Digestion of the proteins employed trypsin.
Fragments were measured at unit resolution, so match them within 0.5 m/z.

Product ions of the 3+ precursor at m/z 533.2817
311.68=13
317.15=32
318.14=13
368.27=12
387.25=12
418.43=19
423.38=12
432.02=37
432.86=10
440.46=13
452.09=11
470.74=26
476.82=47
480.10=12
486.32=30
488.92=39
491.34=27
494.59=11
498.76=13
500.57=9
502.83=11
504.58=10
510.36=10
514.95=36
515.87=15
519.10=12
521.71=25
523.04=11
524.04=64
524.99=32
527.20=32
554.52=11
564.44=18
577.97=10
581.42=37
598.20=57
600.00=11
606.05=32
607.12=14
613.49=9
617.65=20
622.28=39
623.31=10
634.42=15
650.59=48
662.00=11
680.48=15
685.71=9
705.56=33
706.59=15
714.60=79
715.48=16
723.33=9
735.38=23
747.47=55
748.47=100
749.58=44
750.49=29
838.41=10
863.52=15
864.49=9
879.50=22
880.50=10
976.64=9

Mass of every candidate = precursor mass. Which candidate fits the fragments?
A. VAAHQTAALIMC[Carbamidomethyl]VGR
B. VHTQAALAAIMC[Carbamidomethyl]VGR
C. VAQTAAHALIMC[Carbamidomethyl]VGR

C.

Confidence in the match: 0.99
Ions assigned: y(4) (491.34); y(5) (622.28); y(6) (735.38); y(10) 2+ (564.44); y(11) 2+ (600.00); y(12) 2+ (650.59); y(13) 2+ (714.60); y(13) 3+ (476.82); b(9) (863.52); b(10) (976.64); b(10) 2+ (488.92); b(11) 2+ (554.52); b(12) 2+ (634.42); y(5) M+1 (623.31); b(9) M+1 (864.49)